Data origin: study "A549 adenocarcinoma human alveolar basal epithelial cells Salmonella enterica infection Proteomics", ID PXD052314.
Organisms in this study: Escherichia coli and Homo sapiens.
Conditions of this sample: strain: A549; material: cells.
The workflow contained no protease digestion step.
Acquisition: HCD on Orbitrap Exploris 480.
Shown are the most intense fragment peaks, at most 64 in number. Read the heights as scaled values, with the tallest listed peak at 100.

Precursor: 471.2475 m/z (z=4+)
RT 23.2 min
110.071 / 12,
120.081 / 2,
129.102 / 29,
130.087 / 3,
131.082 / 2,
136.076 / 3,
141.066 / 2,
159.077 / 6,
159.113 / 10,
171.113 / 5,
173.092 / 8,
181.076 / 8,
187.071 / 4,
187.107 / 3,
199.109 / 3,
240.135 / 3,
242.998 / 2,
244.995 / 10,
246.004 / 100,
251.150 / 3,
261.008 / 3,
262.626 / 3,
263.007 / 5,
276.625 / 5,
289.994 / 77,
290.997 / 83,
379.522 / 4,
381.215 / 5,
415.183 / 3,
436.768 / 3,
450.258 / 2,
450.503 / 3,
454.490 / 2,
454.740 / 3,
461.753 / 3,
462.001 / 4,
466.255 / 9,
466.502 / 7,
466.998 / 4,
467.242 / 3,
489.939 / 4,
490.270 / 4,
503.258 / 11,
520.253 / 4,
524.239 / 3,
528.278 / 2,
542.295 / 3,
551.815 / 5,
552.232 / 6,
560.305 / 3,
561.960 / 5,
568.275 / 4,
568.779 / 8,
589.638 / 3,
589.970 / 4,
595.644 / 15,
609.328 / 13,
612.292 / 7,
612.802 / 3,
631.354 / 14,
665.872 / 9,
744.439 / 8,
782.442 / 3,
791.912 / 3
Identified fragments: y4 (503.26) | y5 +K (631.35) | y6 +L (744.44) | y7^2 +K (436.77) | y9^2 +TE (551.82) | y10^2 +D (609.33) | y11^2 +I (665.87) | y12^3 +H (489.94) | y13^2 +D (791.91) | y13^3 (528.28) | y14^3 +T (561.96) | y15^3 +T (595.64) | b2 +PT (199.11) | b4 +TD (415.18) | b5^2 +H (276.63) | a2 (171.11) | Imm-H (110.07) | y12^3 M+1 (490.27)
Candidate sequences:
* PTTDHIDTEKLKAREQ	confident
PTMs: none
Chemical formula: C79H132N24O29
Calculated mass: 1880.9592 Da
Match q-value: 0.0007
Protein: TIP41-like protein (TIPRL, O75663)
Protein's organism: Homo sapiens
Observed mass: 1880.961 Da